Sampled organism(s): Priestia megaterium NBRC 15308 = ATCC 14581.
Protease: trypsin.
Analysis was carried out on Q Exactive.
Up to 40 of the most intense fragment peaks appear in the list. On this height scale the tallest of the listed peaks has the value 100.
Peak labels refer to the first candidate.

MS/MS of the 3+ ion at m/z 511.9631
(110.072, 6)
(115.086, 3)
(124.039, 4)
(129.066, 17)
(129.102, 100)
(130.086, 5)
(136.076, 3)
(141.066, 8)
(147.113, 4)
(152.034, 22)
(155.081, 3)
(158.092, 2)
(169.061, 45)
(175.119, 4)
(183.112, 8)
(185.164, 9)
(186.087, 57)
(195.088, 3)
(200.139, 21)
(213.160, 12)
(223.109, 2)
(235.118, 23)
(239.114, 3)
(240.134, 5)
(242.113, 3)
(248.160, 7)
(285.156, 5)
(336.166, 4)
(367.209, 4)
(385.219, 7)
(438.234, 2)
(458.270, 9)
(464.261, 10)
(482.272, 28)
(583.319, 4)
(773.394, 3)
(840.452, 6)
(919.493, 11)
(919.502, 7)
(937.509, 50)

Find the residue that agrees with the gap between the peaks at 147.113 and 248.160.
A residue mass of 101.048, that of threonine (T), matches the observed gap of 101.047.

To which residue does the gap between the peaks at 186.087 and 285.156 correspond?
The gap equals 99.069 and corresponds to valine (V), which has a residue mass of 99.068.

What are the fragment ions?
129.102 → y1-18
186.087 → b2
937.509 → y9
169.061 → b2-17
482.272 → y4
235.118 → internal PH
200.139 → internal AK
213.160 → internal VL
464.261 → y4-18
185.164 → internal VL-28
919.502 → y9-18
248.160 → y2
385.219 → y3
110.072 → immonium H
840.452 → y8
285.156 → b3
130.086 → y1-17
147.113 → y1
367.209 → y3-18
583.319 → y5
336.166 → internal TPH
242.113 → internal PGS
239.114 → internal HT
155.081 → internal PG
158.092 → a2

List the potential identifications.
GQVLAKPGSITPHTK
How sure: very strong, 99%

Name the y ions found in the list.
y1, y2, y3, y4, y5, y8 and y9.